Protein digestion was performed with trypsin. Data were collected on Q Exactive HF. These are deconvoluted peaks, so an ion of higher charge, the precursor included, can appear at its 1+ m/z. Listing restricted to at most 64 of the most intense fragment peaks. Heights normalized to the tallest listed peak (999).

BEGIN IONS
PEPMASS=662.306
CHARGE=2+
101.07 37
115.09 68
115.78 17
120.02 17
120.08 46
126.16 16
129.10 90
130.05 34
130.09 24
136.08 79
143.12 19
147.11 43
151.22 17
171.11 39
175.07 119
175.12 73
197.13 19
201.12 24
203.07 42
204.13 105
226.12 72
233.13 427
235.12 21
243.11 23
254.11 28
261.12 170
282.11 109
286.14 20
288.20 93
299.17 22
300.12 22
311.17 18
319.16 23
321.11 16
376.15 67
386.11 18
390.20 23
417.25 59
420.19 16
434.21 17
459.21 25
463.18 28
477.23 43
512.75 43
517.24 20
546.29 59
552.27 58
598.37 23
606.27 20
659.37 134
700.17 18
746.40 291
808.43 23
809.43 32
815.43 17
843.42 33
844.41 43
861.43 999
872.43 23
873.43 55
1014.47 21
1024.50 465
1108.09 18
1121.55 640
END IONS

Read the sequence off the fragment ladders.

Precursor (2+) at m/z 662.306: neutral mass 1322.597 Da.

y ladder, starting at 19.018 for water plus a proton, read from the C-terminus:
y1 175.12: +156.10 = R
y2 288.20: +113.08 = L/I
y3 417.25: +129.05 = E
y4 546.29: +129.04 = E
y5 659.37: +113.08 = L/I
y6 746.40: +87.03 = S
y7 861.43: +115.03 = tentatively D
y8 1024.50: +163.07 = Y
y9 1121.55: +97.05 = P
Subtracting the last y ion from MH+: 202.05 = a gap, perhaps D + S

b series (read from the N-terminus; start 1.007, a proton):
b2 203.07: +202.06 = a gap, perhaps A + M, or C + V, or D + S
b3 300.12: +97.05 = P
b4 463.18: +163.06 = Y

From these steps alone: [gap 202.06]PY[gap 115.03]SLEELR. Leu and Ile weigh the same, so both are written L.

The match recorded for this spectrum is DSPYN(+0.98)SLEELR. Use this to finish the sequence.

- DS: calculated 202.059, observed 202.06
- N(+0.98): calculated 115.027, observed 115.03
Peptide mass: 1322.599 Da (calculated).

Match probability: 0.99
Interpreted peaks:
- 175.12: y1
- 288.20: y2
- 417.25: y3
- 546.29: y4
- 659.37: y5
- 746.40: y6
- 861.43: y7
- 1024.50: y8
- 512.75: y8^2+
- 1121.55: y9
- 203.07: b2
- 300.12: b3
- 463.18: b4
- 843.42: y7-18
- 844.41: y7-17
- 552.27: y9-18^2+
- 282.11: b3-18
- 175.07: a2
- 201.12: internal-SL
- 233.13: internal-PY-28
- 261.12: internal-PY
- 376.15: internal-PYN(+0.98)
- 136.08: immonium Y